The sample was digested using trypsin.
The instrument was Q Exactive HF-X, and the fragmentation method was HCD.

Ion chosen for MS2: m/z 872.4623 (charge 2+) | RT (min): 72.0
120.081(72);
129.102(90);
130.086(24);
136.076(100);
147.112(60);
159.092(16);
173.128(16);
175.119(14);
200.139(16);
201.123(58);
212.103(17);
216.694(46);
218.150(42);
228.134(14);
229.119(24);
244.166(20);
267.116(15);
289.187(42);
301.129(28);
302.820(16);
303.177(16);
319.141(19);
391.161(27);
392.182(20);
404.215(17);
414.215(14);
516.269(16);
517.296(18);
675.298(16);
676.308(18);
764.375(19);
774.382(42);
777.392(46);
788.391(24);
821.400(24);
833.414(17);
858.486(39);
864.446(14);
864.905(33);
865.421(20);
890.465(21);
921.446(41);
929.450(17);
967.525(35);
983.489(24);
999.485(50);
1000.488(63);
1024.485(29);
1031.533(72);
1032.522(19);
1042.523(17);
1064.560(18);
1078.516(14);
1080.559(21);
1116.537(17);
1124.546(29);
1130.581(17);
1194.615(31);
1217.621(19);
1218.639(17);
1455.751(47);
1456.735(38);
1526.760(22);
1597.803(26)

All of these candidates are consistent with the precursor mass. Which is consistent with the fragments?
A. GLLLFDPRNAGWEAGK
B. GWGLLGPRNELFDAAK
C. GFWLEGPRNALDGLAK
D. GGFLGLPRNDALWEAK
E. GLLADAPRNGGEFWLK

The answer is B. Matched fragment ions of the b and y series: 3 for A, 11 for B, 4 for C, 4 for D and 2 for E.

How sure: confident
Marked peaks:
m/z 147.112: y1
m/z 218.150: y2
m/z 289.187: y3
m/z 404.215: y4
m/z 1217.621: y11
m/z 301.129: b3
m/z 414.215: b4
m/z 1080.559: b10
m/z 1455.751: b13
m/z 1526.760: b14
m/z 1597.803: b15
m/z 129.102: y1-H2O
m/z 130.086: y1-NH3
m/z 200.139: y2-H2O
m/z 201.123: y2-NH3
m/z 120.081: F immonium
m/z 159.092: W immonium
Likely also present: DLYANTVLSGGTTMYPGIADRM(ox)QK (3+), giving b2 229.119, b3 392.182, y6 764.375, b8 890.465, y9 1031.533